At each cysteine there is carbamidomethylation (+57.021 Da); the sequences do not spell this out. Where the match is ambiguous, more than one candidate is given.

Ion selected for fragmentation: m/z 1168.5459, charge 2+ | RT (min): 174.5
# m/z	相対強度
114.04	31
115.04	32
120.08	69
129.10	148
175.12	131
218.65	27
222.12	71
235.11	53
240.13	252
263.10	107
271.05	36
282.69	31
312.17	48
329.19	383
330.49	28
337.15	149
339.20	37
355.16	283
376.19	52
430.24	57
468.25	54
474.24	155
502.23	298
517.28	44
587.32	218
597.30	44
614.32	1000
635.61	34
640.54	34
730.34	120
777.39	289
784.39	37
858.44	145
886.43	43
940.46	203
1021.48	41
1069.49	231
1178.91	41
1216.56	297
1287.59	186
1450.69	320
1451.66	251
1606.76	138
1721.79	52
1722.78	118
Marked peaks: y1 +R 175.12, y3 +PG 329.19, y4 +T 430.24, y5 +S 517.28, y6 +P 614.32, y7 +Y 777.39, y8 +Y 940.46, y9 +E 1069.49, y10 +F 1216.56, y11 +A 1287.59, y12 +Y 1450.69, y14 +GV 1606.76, y15 +D 1721.79, b2 +(-17.03)-QK 240.13, b3 +D 355.16, b4 +F 502.23, b6 +LD 730.34, b8 +GV 886.43, b14 1722.78, y3-NH3 312.17, b2-H2O 222.12, b3-H2O 337.15, b5-H2O 597.30, a4 474.24, a8 858.44, int YA 235.11, int DF 263.10, int DFL 376.19, immonium F 120.08
Sequence: (-17.03)-QKDFLDGVYAFEYYPSTPGR
Conf.: very high
Not ruled out: none
Precursor mass error: -1.1 ppm | Explained intensity: 83% | Bond coverage: 16 of 19 | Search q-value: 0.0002 | Neutral mass: 2335.077 Da

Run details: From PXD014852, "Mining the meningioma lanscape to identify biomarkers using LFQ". Organism of origin: Homo sapiens. Experimental condition: material: brain tumor tissue; clinical group: meningioma. Protein digestion was performed with trypsin. For these measurements the instrument was Q Exactive and fragmentation was done by HCD.